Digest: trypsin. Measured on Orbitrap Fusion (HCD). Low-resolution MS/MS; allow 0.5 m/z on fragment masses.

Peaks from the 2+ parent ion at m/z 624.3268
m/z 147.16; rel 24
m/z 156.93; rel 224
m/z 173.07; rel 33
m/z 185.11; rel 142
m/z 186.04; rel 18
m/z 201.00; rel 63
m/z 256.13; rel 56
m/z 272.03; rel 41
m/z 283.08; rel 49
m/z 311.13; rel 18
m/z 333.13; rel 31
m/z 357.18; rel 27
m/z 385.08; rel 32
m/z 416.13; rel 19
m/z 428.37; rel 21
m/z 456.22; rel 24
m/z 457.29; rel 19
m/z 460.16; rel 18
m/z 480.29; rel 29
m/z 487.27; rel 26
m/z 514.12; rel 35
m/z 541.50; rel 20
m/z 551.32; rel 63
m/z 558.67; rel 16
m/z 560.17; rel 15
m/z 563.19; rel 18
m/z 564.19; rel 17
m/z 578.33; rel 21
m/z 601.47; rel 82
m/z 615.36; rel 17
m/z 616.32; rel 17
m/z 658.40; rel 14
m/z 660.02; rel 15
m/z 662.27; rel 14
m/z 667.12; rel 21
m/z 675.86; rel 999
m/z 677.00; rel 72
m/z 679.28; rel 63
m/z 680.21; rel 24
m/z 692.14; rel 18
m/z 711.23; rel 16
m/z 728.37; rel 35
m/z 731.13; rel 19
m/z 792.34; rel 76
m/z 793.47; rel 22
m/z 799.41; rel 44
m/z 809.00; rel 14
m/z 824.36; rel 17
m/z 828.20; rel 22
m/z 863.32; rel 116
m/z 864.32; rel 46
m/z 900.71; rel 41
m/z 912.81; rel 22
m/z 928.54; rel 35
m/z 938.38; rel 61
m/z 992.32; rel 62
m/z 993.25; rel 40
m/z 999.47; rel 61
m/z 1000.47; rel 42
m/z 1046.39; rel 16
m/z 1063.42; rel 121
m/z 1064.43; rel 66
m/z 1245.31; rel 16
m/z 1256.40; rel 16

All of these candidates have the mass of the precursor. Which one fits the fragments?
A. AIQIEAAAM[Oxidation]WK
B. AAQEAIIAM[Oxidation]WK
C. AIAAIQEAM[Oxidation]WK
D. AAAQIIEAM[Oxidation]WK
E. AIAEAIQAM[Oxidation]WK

E, i.e. AIAEAIQAM[Oxidation]WK. Matched b and y ions stand at 6 for A, 4 for B, 9 for C, 6 for D and 13 for E.

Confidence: 99%
Ion assignments:
y1 147.16
a2 156.93
b2 185.11
b3 256.13
y2 333.13
a4 357.18
b4 385.08
b5 456.22
y3 480.29
y6 792.34
y6 iso1 793.47
y7 863.32
y7 iso1 864.32
y8 992.32
y8 iso1 993.25
y9 1063.42
y9 iso1 1064.43